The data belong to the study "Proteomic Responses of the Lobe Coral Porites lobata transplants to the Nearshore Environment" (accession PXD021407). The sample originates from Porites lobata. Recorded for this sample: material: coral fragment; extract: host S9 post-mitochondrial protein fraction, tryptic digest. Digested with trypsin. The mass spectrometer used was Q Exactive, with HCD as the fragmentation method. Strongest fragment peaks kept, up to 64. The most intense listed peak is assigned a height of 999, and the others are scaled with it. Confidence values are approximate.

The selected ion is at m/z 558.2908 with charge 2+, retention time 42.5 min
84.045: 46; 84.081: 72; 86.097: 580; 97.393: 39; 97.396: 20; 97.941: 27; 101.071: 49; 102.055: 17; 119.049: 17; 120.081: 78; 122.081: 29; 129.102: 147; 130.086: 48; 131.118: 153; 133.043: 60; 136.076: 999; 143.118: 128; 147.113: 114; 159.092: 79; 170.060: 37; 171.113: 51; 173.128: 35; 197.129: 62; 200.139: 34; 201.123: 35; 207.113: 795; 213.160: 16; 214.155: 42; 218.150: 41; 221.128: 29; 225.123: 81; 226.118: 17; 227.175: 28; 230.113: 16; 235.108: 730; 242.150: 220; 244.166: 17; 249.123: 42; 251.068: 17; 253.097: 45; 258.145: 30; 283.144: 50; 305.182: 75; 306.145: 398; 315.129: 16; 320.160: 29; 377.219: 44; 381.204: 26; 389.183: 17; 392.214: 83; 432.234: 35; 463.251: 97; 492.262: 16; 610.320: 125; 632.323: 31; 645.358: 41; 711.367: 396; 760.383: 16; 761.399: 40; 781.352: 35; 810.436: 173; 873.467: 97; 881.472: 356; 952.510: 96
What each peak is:
| m/z | ion |
|---|---|
| 147.113 | y1 +K |
| 218.150 | y2 +A |
| 305.182 | y3 +S |
| 392.214 | y4 +S |
| 463.251 | y5 +A |
| 610.320 | y6 +F |
| 711.367 | y7 +T |
| 810.436 | y8 +V |
| 881.472 | y9 +A |
| 952.510 | y10 +A |
| 235.108 | b2 +YA |
| 306.145 | b3 +A |
| 129.102 | y1-H2O |
| 130.086 | y1-NH3 |
| 200.139 | y2-H2O |
| 201.123 | y2-NH3 |
| 432.234 | y9-H2O^2+ |
| 207.113 | a2 |
| 143.118 | int. AV-CO |
| 171.113 | int. AV |
| 221.128 | int. TF-CO |
| 242.150 | int. AAV |
| 249.123 | int. TF |
| 320.160 | int. TFA |
| 84.081 | imm. K-NH3 |
| 120.081 | imm. F |
| 136.076 | imm. Y |
Peptide candidates:
  YAAVTFASSAK, 0.99
Modified residues: none | Chemical formula: C51H78N12O16 | Intensity explained: 73% | Cleavages seen: 10 of 10 | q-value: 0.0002 | From protein: VWFA domain-containing protein (PLOB_00043972, A0ABN8PIT9) | Residues: 132-142 | Species: Porites lobata | Precursor neutral mass: 1114.567 Da | Order not shown by the fragments: none